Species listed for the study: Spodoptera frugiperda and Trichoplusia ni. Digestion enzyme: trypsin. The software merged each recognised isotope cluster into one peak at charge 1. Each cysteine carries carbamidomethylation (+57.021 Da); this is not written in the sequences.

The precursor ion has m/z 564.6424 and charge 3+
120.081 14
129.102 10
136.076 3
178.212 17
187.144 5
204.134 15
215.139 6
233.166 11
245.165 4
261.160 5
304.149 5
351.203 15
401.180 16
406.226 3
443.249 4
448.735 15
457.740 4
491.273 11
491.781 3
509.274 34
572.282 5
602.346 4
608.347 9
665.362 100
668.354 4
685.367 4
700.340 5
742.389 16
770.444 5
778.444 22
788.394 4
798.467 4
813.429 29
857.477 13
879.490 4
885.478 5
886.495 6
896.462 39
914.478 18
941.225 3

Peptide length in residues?
17 residues.

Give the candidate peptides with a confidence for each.
IGHYTLGATLGVGTFGK [high, 99%]

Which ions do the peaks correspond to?
- y2, 204.134
- y3, 351.203
- y5, 509.274
- y6, 608.347
- y7, 665.362
- y8, 778.444
- y9, 879.490
- b5, 572.282
- b6, 685.367
- b7, 742.389
- b8, 813.429
- b9, 914.478
- b9++, 457.740
- y1-H2O, 129.102
- y13-H2O++, 602.346
- b9-H2O, 896.462
- b9-H2O++, 448.735
- internal TL-CO, 187.144
- internal TL, 215.139
- imm F, 120.081
- imm Y, 136.076

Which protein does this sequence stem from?
non-specific serine/threonine protein kinase (LOC118274441, A0A9R0DC50, Spodoptera frugiperda), residues 17 to 33 (shared; other genes: 2).

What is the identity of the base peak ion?
mz=665.362; ion=y7; description=the last 7 residues (GVGTFGK), charge 1+